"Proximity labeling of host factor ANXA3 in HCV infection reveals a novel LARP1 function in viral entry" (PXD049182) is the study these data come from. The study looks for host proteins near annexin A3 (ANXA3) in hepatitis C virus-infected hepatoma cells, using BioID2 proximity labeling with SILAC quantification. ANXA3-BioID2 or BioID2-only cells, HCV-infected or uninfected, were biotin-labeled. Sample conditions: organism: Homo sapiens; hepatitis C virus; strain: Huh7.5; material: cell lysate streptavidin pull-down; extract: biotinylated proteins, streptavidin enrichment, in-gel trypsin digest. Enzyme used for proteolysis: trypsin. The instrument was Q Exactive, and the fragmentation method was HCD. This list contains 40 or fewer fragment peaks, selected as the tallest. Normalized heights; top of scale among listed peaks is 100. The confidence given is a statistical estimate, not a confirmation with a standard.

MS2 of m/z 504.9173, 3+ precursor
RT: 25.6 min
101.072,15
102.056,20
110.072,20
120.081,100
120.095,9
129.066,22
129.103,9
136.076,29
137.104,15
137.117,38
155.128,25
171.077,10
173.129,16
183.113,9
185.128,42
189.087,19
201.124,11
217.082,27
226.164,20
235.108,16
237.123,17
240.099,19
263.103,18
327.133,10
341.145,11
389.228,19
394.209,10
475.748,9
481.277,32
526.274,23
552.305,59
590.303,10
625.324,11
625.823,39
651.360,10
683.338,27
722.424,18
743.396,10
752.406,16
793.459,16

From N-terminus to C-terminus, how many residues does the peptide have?
13 amino acid residues.

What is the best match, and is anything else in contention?
FDAQTGADR(+10)EVQR(+10)
Reliability: 0.99

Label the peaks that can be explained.
imm(Q) (101.072), imm(E) (102.056), imm(F) (120.081), y1 (185.128), a2 (235.108), b2 (263.103), y8 2+ (475.748), y9 2+ (526.274), y10 2+ (590.303), y11 2+ (625.823), y12 2+ (683.338)